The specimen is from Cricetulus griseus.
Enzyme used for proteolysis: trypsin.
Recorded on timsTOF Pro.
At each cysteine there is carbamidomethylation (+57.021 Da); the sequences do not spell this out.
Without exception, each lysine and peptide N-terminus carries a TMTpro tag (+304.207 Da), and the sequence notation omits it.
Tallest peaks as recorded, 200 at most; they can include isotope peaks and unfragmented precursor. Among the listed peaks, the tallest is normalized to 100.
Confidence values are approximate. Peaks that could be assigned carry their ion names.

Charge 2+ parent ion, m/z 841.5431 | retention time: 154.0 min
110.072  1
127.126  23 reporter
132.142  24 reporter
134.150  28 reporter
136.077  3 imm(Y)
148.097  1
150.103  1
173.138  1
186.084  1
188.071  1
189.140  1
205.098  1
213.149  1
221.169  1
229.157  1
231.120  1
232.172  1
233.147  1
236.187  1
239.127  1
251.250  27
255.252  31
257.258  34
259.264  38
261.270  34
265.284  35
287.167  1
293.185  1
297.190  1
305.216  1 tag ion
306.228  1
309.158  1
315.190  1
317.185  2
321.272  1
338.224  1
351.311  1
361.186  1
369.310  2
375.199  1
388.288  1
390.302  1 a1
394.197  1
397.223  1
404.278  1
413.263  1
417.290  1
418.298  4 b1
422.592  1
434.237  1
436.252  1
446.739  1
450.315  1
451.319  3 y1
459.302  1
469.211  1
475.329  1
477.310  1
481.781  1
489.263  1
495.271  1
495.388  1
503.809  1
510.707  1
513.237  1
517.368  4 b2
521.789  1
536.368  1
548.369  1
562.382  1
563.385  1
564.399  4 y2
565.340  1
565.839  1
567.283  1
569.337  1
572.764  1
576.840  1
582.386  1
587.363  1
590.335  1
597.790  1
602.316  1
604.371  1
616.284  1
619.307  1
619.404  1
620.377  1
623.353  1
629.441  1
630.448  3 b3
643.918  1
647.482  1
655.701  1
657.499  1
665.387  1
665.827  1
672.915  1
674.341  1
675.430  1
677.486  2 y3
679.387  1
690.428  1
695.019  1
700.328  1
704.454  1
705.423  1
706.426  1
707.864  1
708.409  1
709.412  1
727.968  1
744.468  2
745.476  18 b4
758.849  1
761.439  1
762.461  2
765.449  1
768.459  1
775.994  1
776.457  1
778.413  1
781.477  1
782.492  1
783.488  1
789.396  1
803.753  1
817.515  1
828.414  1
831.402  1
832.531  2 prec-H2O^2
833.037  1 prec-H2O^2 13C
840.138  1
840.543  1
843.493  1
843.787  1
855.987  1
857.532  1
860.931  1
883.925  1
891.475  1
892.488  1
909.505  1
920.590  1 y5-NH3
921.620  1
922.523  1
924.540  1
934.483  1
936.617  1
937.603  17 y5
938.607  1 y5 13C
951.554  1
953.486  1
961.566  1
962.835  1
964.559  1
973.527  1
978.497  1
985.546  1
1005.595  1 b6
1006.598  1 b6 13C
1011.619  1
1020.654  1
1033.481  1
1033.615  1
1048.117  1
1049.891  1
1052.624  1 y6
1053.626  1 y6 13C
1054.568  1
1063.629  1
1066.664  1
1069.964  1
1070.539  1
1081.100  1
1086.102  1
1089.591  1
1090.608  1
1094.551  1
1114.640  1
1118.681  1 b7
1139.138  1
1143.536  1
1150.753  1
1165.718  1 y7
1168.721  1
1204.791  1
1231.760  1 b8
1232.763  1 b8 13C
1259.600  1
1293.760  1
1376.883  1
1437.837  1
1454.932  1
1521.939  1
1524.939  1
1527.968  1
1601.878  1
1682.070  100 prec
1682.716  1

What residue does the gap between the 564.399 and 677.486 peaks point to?
The difference is 113.087, which corresponds to leucine or isoleucine (L/I), residue mass 113.084.

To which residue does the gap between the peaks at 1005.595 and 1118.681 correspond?
Gap: 113.086 | Match: leucine or isoleucine (L/I) | Residue mass: 113.084

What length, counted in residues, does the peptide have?
9 residues long.

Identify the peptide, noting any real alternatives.
LVLDPYLLK
Confidence in the match: high

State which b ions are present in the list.
b1, b2, b3, b4, b6, b7 and b8.